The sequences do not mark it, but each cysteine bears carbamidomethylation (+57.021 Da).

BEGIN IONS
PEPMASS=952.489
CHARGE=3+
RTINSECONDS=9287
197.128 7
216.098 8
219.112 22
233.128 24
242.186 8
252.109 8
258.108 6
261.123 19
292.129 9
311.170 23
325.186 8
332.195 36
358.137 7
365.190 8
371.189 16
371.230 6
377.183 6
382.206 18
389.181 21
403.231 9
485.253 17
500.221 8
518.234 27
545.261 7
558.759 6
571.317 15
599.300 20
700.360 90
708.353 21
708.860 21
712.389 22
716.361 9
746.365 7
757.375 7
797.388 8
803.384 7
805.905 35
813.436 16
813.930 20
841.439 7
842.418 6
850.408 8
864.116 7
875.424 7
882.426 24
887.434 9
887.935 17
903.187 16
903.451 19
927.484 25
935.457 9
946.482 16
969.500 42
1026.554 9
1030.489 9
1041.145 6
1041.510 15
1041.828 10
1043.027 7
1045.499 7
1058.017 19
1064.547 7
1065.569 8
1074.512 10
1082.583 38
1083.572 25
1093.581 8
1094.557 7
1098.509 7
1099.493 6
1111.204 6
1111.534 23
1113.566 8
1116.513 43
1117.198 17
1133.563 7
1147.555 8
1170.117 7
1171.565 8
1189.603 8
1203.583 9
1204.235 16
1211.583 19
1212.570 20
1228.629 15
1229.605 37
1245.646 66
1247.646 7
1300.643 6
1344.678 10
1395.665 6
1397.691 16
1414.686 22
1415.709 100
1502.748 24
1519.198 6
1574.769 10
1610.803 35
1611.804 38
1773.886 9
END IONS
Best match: LKENNIEQIYPVNAISFHNIHNTF
How sure: secure
Modified residues: none | Intensity explained: 41% | Bond coverage: 13 of 23 | Organism: Homo sapiens | Measured neutral mass: 2854.445 Da
Fragment assignments: 518.234 [y4] | 882.426 [y7] | 1116.513 [y9] | 558.759 [y9++] | 1229.605 [y10] | 1300.643 [y11] | 1414.686 [y12] | 757.375 [y13++] | 1610.803 [y14] | 805.905 [y14++] | 887.434 [y15++] | 242.186 [b2] | 371.230 [b3] | 841.439 [b7] | 969.500 [b8] | 485.253 [b8++] | 1082.583 [b9] | 1245.646 [b10] | 813.930 [b14++] | 500.221 [y4-H2O] | 1098.509 [y9-H2O] | 1099.493 [y9-NH3] | 1211.583 [y10-H2O] | 1212.570 [y10-NH3] | 797.388 [y14-NH3++] | 1228.629 [b10-NH3] | 946.482 [parent-H2O+++] | 311.170 [int(PVN)] | 358.137 [int(ENN)] | 365.190 [int(HNI)] | 371.189 [int(IEQ)] | 382.206 [int(PVNA)] | 887.935 [y15++ isotope] | 1611.804 [y14 isotope]

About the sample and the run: The sample was taken from Homo sapiens. Sample details: strain: LoVo. Dissociation method: HCD.